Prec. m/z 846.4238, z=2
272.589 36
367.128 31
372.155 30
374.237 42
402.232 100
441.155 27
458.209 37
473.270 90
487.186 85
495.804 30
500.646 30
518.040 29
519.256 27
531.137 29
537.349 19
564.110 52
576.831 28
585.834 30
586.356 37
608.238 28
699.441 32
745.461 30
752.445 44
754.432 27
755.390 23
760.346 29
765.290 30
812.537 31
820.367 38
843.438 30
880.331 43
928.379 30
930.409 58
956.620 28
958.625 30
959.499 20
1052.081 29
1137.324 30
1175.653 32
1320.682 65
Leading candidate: [+26.0157]-DMVDFMDLLLAPASK (strong, 90%)
Precursor error: +1.2 ppm; Intensity explained: 36%; Bond coverage: 8 of 14; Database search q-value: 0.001; Measured neutral mass: 1690.833 Da
Peak labels:
372.155,b3
402.232,y4
473.270,y5
487.186,b4
586.356,y6
699.441,y7
765.290,b6
812.537,y8
880.331,b7
1320.682,y12

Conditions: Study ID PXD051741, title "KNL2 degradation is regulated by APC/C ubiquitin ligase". Sample organism: Arabidopsis thaliana. Recorded for this sample: extract: IgG bead affinity purification, in-gel tryptic digest. The proteins underwent trypsin digestion. Instrument used: maXis.